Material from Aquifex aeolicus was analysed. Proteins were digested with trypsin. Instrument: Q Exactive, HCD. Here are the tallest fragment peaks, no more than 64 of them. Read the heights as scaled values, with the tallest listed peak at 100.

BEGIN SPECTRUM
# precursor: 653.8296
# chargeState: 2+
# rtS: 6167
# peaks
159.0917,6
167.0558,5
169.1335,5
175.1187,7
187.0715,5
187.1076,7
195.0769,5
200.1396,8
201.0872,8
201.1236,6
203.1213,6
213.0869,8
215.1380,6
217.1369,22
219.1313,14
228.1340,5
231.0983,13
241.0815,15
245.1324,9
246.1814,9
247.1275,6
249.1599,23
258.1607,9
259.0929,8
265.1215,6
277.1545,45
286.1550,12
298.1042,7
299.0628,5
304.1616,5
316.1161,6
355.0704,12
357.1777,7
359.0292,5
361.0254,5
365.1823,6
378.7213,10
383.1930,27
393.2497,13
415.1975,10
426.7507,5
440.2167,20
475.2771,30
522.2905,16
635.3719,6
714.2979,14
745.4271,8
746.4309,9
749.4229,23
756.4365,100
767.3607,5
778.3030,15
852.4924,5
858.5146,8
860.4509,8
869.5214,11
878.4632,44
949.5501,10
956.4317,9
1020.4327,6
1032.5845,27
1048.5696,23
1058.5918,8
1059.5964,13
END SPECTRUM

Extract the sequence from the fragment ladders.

For precursor m/z 653.8296 and charge 2+: neutral mass 1305.645 Da.

Reading the y ions from the C-terminus, with water plus a proton (19.018) as the start:
y2 246.1814: +227.1636 = maybe K + V; order not shown
y3 393.2497: +147.0683 = F
y4 522.2905: +129.0408 = E
y5 635.3719: +113.0814 = L/I
y6 749.4229: +114.0510 = N
y7 878.4632: +129.0403 = E
y9 1048.5696: +170.1064 = maybe A + V, or G + L/I; order not shown
How far from the last y ion to MH+? 258.08 = perhaps E + E

The b-ion series, read from the N-terminus, with a start of 1.007 (one proton):
b2 259.0929: +258.0856 = perhaps E + E
b3 316.1161: +57.0232 = G

The complement of y 878.4632 lies 113.08 from b 316.1161: L/I

From these steps alone: [258.0856]GLENLEF[227.1636]. Any L could be I.

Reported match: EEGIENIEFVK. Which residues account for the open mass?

EE accounts for the 258.0856 gap (calc. 258.085).
VK accounts for the 227.1636 gap (calc. 227.163).
The whole peptide comes to 1305.645 Da, against 1305.645 measured.

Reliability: 99%
Fragment ions:
- a2, 231.0983
- b2-H2O, 241.0815
- y2, 246.1814
- b2, 259.0929
- b3-H2O, 298.1042
- b3, 316.1161
- int. IEN, 357.1777
- y3, 393.2497
- y4, 522.2905
- y5, 635.3719
- y6, 749.4229
- b7-H2O, 767.3607
- y7-H2O, 860.4509
- y7, 878.4632
- y9, 1048.5696